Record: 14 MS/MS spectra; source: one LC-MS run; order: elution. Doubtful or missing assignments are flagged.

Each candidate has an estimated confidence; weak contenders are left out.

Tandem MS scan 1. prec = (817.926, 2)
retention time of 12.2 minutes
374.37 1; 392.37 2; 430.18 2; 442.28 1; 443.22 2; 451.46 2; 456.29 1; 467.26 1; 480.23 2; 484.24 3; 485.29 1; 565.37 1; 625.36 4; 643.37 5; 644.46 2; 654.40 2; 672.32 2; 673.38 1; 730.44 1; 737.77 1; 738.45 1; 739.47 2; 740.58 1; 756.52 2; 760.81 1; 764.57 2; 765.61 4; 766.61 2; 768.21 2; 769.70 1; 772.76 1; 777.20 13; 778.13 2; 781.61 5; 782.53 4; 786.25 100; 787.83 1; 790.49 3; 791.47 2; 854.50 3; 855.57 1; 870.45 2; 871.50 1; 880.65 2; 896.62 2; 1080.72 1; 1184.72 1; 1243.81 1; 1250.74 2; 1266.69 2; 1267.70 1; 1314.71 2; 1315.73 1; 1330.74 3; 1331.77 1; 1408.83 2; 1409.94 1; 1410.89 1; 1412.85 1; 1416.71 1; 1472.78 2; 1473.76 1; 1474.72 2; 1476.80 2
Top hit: (+304.21)-SM(+31.99)AEDTVNK(+304.21)
Reliability: 0.40
Peak annotations: 765.61 -> y4, 870.45 -> b5, 766.61 -> y4 isotope, 871.50 -> b5 isotope

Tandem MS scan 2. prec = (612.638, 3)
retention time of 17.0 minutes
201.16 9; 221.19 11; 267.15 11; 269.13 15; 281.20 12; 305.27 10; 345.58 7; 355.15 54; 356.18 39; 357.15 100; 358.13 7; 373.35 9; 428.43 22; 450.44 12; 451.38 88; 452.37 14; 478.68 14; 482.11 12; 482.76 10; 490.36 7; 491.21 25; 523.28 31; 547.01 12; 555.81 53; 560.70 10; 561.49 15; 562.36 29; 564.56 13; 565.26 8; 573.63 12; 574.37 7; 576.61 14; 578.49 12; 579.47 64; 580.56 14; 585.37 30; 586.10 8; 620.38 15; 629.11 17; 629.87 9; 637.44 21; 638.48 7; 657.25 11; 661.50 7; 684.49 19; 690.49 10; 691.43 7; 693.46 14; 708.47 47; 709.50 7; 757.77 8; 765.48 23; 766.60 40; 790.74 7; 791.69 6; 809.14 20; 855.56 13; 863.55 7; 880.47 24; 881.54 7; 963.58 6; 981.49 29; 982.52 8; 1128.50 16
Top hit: (+304.21)-W(+31.99)NQDTM(+15.99)EQK(+304.21)
Reliability: 0.90
Cleavages seen: 8 of 8
Stretches of unproven order: none
Peak annotations: 451.38 -> y1, 579.47 -> y2, 708.47 -> y3, 855.56 -> y4, 428.43 -> y4^2+, 478.68 -> y5^2+, 657.25 -> y8^2+, 523.28 -> b1, 637.44 -> b2, 765.48 -> b3, 880.47 -> b4, 981.49 -> b5, 491.21 -> b5^2+, 1128.50 -> b6, 693.46 -> b8^2+, 561.49 -> y2-H2O, 562.36 -> y2-NH3, 690.49 -> y3-H2O, 963.58 -> b5-H2O, 555.81 -> b6-H2O^2+, 684.49 -> b8-H2O^2+, 620.38 -> b2-NH3 or b7-H2O^2+, 452.37 -> y1 isotope, 580.56 -> y2 isotope, 638.48 -> b2 isotope, 709.50 -> y3 isotope, 881.54 -> b4 isotope, 982.52 -> b5 isotope

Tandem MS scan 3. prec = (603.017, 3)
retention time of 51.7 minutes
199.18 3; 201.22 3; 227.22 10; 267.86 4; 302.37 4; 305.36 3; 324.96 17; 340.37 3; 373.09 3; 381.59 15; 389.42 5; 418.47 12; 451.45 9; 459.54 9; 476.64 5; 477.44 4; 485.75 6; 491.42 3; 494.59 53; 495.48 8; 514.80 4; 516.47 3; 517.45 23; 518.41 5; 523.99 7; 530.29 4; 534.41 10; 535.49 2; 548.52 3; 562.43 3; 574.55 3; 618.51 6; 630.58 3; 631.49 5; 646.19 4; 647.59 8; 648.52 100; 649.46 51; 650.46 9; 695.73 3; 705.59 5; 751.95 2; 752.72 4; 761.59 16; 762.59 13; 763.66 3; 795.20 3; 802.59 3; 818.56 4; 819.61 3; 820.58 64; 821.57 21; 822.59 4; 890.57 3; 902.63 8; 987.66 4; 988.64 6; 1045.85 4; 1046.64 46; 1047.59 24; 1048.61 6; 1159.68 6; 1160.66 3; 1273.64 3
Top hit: (+304.21)-LVTSDPEINT(-18.01)K(+304.21)
Reliability: 0.90
Cleavages seen: 10 of 10
Stretches of unproven order: none
Peak annotations: 451.45 -> y1, 534.41 -> y2, 267.86 -> y2^2+, 648.52 -> y3, 324.96 -> y3^2+, 761.59 -> y4, 381.59 -> y4^2+, 890.57 -> y5, 987.66 -> y6, 494.59 -> y6^2+, 646.19 -> y9^2+, 418.47 -> b1, 517.45 -> b2, 618.51 -> b3, 705.59 -> b4, 820.58 -> b5, 459.54 -> b6^2+, 1046.64 -> b7, 523.99 -> b7^2+, 1159.68 -> b8, 516.47 -> y2-H2O, 630.58 -> y3-H2O, 631.49 -> y3-NH3, 802.59 -> b5-H2O, 518.41 -> b2 isotope, 535.49 -> y2 isotope, 649.46 -> y3 isotope, 821.57 -> b5 isotope, 1047.59 -> b7 isotope, 1160.66 -> b8 isotope

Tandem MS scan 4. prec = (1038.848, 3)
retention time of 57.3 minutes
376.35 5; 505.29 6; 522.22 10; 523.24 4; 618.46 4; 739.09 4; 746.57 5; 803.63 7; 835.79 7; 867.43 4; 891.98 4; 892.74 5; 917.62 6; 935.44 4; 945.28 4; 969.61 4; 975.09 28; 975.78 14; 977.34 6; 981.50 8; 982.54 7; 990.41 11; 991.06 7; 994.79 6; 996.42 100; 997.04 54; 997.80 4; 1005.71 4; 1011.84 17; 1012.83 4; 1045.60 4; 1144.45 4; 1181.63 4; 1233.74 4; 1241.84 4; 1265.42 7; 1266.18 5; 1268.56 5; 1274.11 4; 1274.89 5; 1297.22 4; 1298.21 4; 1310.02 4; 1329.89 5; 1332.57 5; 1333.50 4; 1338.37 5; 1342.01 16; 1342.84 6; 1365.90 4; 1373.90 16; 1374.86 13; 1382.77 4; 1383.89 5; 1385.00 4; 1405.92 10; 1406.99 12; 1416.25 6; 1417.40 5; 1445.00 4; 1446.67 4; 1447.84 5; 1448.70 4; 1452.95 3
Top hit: (+304.21)-AEIQSM(+15.99)K(+304.21)QELSTVNM(+31.99)MDEFAR
Reliability: 0.25
Also possible: (+304.21)-AEIQSM(+15.99)K(+304.21)QELSTVNMM(+31.99)DEFAR - 0.15
Localization is not certain.
Peak annotations (top candidate): 522.22 -> y4, 1045.60 -> y8, 1144.45 -> y9, 1332.57 -> y11, 618.46 -> b3, 746.57 -> b4, 891.98 -> b10^2+, 1333.50 -> y11 isotope

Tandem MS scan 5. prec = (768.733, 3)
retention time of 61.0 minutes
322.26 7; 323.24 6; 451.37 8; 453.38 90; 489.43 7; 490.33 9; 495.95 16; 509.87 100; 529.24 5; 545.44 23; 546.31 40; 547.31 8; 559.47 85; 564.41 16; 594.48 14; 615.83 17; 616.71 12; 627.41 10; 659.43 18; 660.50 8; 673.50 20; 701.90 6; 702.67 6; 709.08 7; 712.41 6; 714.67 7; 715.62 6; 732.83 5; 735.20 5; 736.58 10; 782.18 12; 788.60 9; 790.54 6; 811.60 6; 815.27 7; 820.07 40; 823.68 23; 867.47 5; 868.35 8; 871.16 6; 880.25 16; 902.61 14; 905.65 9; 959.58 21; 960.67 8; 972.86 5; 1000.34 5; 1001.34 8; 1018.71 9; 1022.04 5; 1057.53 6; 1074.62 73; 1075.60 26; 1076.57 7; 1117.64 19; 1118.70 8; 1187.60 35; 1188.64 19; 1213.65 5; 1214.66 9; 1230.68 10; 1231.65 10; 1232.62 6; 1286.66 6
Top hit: (+304.21)-GQHYDLVLN(+0.98)GNEIGGGSIR
Reliability: 0.99
Cleavages seen: 13 of 18
Stretches of unproven order: G1-Q2, G15-R19
Peak annotations: 489.43 -> y5, 546.31 -> y6, 659.43 -> y7, 788.60 -> y8, 902.61 -> y9, 959.58 -> y10, 1074.62 -> y11, 1187.60 -> y12, 594.48 -> y12^2+, 1286.66 -> y13, 490.33 -> b2, 627.41 -> b3, 790.54 -> b4, 453.38 -> b5^2+, 1018.71 -> b6, 509.87 -> b6^2+, 1117.64 -> b7, 559.47 -> b7^2+, 1230.68 -> b8, 615.83 -> b8^2+, 673.50 -> b9^2+, 701.90 -> b10^2+, 823.68 -> b12^2+, 880.25 -> b13^2+, 1213.65 -> b8-NH3, 871.16 -> b13-H2O^2+, 547.31 -> y6 isotope, 660.50 -> y7 isotope, 960.67 -> y10 isotope, 1075.60 -> y11 isotope, 1118.70 -> b7 isotope, 1188.64 -> y12 isotope

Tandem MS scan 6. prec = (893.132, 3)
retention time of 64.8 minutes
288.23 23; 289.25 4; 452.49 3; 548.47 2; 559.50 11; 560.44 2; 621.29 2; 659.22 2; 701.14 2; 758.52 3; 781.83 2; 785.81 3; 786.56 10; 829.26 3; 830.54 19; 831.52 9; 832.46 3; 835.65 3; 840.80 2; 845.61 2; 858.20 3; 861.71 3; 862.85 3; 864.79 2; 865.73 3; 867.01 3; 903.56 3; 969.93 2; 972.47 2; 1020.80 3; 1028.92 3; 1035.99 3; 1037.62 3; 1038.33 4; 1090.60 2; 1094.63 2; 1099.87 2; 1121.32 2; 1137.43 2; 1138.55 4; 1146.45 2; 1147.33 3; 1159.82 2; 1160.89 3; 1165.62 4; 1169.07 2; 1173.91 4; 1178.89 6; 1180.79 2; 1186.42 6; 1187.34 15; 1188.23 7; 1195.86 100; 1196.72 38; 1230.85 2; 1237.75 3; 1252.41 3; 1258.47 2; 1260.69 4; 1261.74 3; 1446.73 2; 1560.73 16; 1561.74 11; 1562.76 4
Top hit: (+304.21)-ERSPEVLSGGEDGAVRLW(+31.99)DLR
Reliability: 0.40
Peak annotations: 288.23 -> y2, 621.29 -> y4, 781.83 -> y14^2+, 903.56 -> b5, 1560.73 -> b12, 1195.86 -> b19^2+, 1252.41 -> b20^2+, 559.50 -> y9^2+ or y15^3+, 1561.74 -> b12 isotope

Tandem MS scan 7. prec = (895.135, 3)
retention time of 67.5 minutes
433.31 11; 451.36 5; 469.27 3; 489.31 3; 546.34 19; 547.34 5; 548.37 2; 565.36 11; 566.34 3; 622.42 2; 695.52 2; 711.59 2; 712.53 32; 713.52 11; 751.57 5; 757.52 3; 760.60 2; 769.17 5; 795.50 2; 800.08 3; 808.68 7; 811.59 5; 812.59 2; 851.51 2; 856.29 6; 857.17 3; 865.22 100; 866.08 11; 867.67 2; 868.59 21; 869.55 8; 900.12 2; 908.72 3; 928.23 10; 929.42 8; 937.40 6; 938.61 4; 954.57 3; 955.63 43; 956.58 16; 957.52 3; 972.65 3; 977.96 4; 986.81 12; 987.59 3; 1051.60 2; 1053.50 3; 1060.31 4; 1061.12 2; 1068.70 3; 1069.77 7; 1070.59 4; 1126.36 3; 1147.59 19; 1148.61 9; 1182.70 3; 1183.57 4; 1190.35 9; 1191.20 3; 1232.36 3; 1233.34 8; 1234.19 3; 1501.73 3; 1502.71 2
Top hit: (+304.21)-QLPNGDW(+31.99)PQENISGVFNK(+304.21)
Reliability: 0.90
Cleavages seen: 12 of 17
Stretches of unproven order: P3-N4, G5-W7, P8-E10
Peak annotations: 451.36 -> y1, 565.36 -> y2, 712.53 -> y3, 811.59 -> y4, 868.59 -> y5, 955.63 -> y6, 1068.70 -> y7, 1182.70 -> y8, 769.17 -> y11^2+, 1069.77 -> y16^2+, 433.31 -> b1, 546.34 -> b2, 757.52 -> b4, 1147.59 -> b7, 1501.73 -> b10, 751.57 -> b10^2+, 865.22 -> b12^2+, 986.81 -> b15^2+, 851.51 -> y5-NH3, 928.23 -> b14-H2O^2+, 566.34 -> y2 isotope, 713.52 -> y3 isotope, 812.59 -> y4 isotope, 869.55 -> y5 isotope, 956.58 -> y6 isotope, 1148.61 -> b7 isotope, 1502.71 -> b10 isotope

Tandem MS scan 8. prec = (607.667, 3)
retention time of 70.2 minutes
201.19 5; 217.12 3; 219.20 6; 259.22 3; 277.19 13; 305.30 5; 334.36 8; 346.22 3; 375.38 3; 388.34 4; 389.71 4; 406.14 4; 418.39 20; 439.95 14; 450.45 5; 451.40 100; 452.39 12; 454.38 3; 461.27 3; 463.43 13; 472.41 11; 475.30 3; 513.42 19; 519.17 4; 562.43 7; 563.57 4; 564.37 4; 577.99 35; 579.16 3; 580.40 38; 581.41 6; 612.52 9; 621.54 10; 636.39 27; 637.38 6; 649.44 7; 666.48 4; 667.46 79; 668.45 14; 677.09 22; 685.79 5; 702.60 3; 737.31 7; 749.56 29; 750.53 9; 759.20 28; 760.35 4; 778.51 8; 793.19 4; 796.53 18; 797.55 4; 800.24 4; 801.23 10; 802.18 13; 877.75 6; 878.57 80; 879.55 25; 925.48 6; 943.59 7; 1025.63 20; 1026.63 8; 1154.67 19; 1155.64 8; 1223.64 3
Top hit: (+304.21)-LW(+31.99)IEFESEK(+304.21)
Reliability: 0.90
Cleavages seen: 8 of 8
Stretches of unproven order: none
Peak annotations: 451.40 -> y1, 580.40 -> y2, 667.46 -> y3, 334.36 -> y3^2+, 796.53 -> y4, 943.59 -> y5, 472.41 -> y5^2+, 702.60 -> y8^2+, 418.39 -> b1, 636.39 -> b2, 749.56 -> b3, 878.57 -> b4, 439.95 -> b4^2+, 1025.63 -> b5, 513.42 -> b5^2+, 1154.67 -> b6, 577.99 -> b6^2+, 621.54 -> b7^2+, 562.43 -> y2-H2O, 649.44 -> y3-H2O, 778.51 -> y4-H2O, 463.43 -> y5-H2O^2+, 612.52 -> b7-H2O^2+, 677.09 -> b8-H2O^2+, 452.39 -> y1 isotope, 581.41 -> y2 isotope, 637.38 -> b2 isotope, 668.45 -> y3 isotope, 750.53 -> b3 isotope, 797.55 -> y4 isotope, 879.55 -> b4 isotope, 1026.63 -> b5 isotope, 1155.64 -> b6 isotope

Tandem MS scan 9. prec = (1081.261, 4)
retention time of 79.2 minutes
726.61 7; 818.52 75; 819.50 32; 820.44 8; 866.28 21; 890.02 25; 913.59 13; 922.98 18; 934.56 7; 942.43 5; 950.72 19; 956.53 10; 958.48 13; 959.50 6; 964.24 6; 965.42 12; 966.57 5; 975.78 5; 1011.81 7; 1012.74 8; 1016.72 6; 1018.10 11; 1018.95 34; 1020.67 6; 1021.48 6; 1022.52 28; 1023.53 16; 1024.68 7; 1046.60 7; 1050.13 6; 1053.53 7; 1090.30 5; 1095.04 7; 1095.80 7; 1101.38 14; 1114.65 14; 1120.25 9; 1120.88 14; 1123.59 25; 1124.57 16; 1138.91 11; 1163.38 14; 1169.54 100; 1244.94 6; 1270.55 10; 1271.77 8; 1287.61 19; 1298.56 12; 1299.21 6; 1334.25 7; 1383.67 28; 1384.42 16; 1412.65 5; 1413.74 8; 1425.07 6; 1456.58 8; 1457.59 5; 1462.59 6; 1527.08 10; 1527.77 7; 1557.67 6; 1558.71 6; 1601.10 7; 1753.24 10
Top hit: (+304.21)-ERPEISPPSDFEHTIHVGFDAVTGEFTGM(+15.99)PEQW(+31.99)AR
Reliability: 0.80
Peak annotations: 818.52 -> y6, 965.42 -> y7, 1022.52 -> y8, 1123.59 -> y9, 1270.55 -> y10, 1456.58 -> y12, 1557.67 -> y13, 1016.72 -> b6, 1412.65 -> b10, 913.59 -> b13^2+, 964.24 -> b14^2+, 1020.67 -> b15^2+, 1138.91 -> b17^2+, 1298.56 -> b20^2+, 956.53 -> b23^3+, 1462.59 -> b24^2+, 1527.08 -> b25^2+, 1120.25 -> b28^3+, 1753.24 -> b29^2+, 1383.67 -> b22^2+ or b34^3+, 819.50 -> y6 isotope, 966.57 -> y7 isotope, 1023.53 -> y8 isotope, 1124.57 -> y9 isotope, 1457.59 -> y12 isotope, 1558.71 -> y13 isotope

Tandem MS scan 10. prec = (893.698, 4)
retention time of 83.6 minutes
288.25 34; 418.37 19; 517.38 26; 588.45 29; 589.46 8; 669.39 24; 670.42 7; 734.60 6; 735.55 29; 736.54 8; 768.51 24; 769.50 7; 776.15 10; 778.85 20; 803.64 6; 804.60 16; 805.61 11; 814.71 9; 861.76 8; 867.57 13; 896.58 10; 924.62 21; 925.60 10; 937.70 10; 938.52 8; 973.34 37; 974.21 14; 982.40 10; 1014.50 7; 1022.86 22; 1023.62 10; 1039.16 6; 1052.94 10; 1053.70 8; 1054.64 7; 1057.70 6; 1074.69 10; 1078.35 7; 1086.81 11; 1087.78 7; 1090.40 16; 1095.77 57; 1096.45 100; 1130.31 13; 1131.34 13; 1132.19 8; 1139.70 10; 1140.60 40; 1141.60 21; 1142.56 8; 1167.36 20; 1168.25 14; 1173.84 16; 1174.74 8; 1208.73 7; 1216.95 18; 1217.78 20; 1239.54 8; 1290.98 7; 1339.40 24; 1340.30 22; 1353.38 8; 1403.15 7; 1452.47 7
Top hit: (+304.21)-LVAFC(+57.02)PFSSSQVALENANAVSEGVVHEDLR, carrying a sodium ion in place of a proton (+21.982 Da) at an undetermined site
Reliability: 0.90
Peak annotations: 288.25 -> y2, 669.39 -> y5, 768.51 -> y6, 867.57 -> y7, 924.62 -> y8, 1140.60 -> y10, 1239.54 -> y11, 937.70 -> y17^2+, 1022.86 -> y19^2+, 1086.81 -> y20^2+, 1130.31 -> y21^2+, 1173.84 -> y22^2+, 1290.98 -> y24^2+, 1339.40 -> y25^2+, 418.37 -> b1, 517.38 -> b2, 588.45 -> b3, 735.55 -> b4, 1139.70 -> b7, 982.40 -> b15^2+, 1039.16 -> b16^2+, 1074.69 -> b17^2+, 1167.36 -> b19^2+, 1353.38 -> b23^2+, 1452.47 -> b25^2+, 973.34 -> y18^2+ or b15-H2O^2+, 1216.95 -> b20^2+ or y23^2+, 589.46 -> b3 isotope, 670.42 -> y5 isotope, 736.54 -> b4 isotope, 769.50 -> y6 isotope, 925.60 -> y8 isotope, 1141.60 -> y10 isotope

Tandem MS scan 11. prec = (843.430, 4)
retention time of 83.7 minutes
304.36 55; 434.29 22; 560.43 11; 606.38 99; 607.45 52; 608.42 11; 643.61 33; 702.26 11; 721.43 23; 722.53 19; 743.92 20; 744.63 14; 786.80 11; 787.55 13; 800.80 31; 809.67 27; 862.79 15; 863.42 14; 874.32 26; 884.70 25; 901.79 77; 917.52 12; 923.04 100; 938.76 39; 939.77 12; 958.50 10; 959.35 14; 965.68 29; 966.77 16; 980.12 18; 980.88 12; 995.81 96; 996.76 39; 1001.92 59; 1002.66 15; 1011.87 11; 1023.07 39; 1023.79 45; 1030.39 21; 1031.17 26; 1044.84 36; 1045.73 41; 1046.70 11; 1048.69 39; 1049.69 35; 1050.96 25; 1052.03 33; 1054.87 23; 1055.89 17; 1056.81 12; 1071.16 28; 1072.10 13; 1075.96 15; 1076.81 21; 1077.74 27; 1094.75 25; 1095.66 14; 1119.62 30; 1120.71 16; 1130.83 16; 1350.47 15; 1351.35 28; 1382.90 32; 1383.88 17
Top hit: (+304.21)-EGDDRPFFW(+31.99)LFENVVAM(+15.99)GVSDK(+304.21)R
Reliability: 0.85
Cleavages seen: 13 of 22
Stretches of unproven order: G2-D3, R5-F8, V15-M17, G18-V19, S20-D21, K22-R23
Peak annotations: 304.36 -> y2^2+, 809.67 -> y4, 965.68 -> y6, 1052.03 -> y15^2+, 980.12 -> y22^3+, 434.29 -> b1, 606.38 -> b3, 721.43 -> b4, 743.92 -> b9^2+, 800.80 -> b10^2+, 874.32 -> b11^2+, 938.76 -> b12^2+, 995.81 -> b13^2+, 1044.84 -> b14^2+, 1382.90 -> b21^2+, 1094.75 -> b15^2+ or y7-H2O, 966.77 -> y6 isotope

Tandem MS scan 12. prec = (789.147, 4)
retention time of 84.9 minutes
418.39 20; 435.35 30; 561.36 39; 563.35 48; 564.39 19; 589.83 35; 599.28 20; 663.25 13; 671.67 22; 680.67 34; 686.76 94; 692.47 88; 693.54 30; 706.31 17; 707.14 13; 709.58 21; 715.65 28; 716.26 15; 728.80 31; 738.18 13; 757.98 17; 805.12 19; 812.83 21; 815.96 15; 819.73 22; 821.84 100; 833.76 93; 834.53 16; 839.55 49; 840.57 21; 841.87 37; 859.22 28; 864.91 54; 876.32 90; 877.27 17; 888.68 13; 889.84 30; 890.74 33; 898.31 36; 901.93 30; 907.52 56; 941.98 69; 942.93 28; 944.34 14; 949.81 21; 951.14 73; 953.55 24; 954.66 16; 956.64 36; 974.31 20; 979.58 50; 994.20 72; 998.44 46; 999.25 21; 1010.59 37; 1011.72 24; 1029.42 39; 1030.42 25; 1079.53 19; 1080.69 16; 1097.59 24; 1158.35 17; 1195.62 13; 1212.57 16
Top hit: (+304.21)-FH(+15.99)LDLTHPVEDGIFDSGNFEQFLR
Reliability: 0.45
Also possible: (+304.21)-FHLDLTHP(+15.99)VEDGIFDSGNFEQFLR - 0.15; (+304.21)-FHLDLTH(+15.99)PVEDGIFDSGNFEQFLR - 0.10
Localization is not certain.
Peak annotations (top candidate): 435.35 -> y3, 563.35 -> y4, 692.47 -> y5, 839.55 -> y6, 953.55 -> y7, 1010.59 -> y8, 1097.59 -> y9, 1212.57 -> y10, 841.87 -> b12^2+, 898.31 -> b13^2+, 1029.42 -> b15^2+, 686.76 -> b15^3+, 1158.35 -> b18^2+, 907.52 -> b21^3+, 994.20 -> b23^3+, 1195.62 -> y10-NH3, 564.39 -> y4 isotope, 693.54 -> y5 isotope, 840.57 -> y6 isotope, 954.66 -> y7 isotope, 1011.72 -> y8 isotope

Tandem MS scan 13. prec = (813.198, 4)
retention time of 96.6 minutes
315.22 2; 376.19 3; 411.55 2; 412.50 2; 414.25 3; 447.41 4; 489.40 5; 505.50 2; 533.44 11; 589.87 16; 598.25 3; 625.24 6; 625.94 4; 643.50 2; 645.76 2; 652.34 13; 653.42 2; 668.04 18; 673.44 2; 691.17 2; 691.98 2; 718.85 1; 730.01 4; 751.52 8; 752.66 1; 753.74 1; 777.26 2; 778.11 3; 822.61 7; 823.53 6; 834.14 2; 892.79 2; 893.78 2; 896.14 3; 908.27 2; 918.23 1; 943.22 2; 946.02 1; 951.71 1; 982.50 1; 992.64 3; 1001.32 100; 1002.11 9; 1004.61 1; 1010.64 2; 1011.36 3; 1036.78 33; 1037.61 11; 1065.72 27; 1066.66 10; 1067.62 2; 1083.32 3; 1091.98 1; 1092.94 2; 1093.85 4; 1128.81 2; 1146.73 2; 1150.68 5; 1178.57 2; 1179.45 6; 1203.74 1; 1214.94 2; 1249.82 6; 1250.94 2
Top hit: (+304.21)-LAYVAAGDLAPINAFIGGLAAQEVM(+15.99)K(+304.21) + a sodium ion in place of a proton (+21.982 Da) (site open)
Reliability: 0.90
Peak annotations: 730.01 -> y11^2+, 896.14 -> y14^2+, 1001.32 -> y16^2+, 1036.78 -> y17^2+, 1179.45 -> y20^2+, 489.40 -> b2, 652.34 -> b3, 751.52 -> b4, 822.61 -> b5, 1065.72 -> b8, 533.44 -> b8^2+, 589.87 -> b9^2+, 1249.82 -> b10, 653.42 -> b3 isotope, 752.66 -> b4 isotope, 1250.94 -> b10 isotope

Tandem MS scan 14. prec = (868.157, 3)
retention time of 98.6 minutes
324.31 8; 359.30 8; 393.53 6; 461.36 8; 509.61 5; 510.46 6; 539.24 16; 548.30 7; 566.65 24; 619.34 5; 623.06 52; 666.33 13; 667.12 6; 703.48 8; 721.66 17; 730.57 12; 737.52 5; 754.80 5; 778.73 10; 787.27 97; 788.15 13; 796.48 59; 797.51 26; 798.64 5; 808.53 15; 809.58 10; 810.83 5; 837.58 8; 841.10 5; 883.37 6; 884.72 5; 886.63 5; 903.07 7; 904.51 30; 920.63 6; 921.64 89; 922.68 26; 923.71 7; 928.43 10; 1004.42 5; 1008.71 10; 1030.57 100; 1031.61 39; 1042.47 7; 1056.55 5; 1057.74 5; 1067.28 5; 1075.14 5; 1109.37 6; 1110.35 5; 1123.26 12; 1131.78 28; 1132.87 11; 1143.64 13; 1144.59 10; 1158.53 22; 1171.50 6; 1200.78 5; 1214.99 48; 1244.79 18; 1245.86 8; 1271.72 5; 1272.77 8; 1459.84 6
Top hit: (+304.21)-TAAFLLPILSQIYADGPGE(-18.01)ALR
Reliability: 0.20
Also possible: (+304.21)-TAAFLLPILSQIYAD(-18.01)GPGEALR - 0.20
Localization is not certain.
Peak annotations (top candidate): 359.30 -> y3, 796.48 -> y8, 1030.57 -> y10, 1143.64 -> y11, 1271.72 -> y12, 548.30 -> b3, 808.53 -> b5, 921.64 -> b6, 1131.78 -> b8, 566.65 -> b8^2+, 1244.79 -> b9, 623.06 -> b9^2+, 1459.84 -> b11, 730.57 -> b11^2+, 787.27 -> b12^2+, 904.51 -> b14^2+, 1067.28 -> b18^2+, 1158.53 -> b20^2+, 1214.99 -> b21^2+, 721.66 -> b11-H2O^2+, 797.51 -> y8 isotope, 809.58 -> b5 isotope, 922.68 -> b6 isotope, 1031.61 -> y10 isotope, 1132.87 -> b8 isotope, 1144.59 -> y11 isotope, 1245.86 -> b9 isotope

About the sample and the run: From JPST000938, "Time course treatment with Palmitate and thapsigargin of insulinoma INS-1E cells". Biological source: Rattus rattus. Proteolysis was carried out with trypsin. MS/MS on LTQ Orbitrap Velos, fragmentation by CID. The fragment scans are low resolution (about ±0.5 m/z).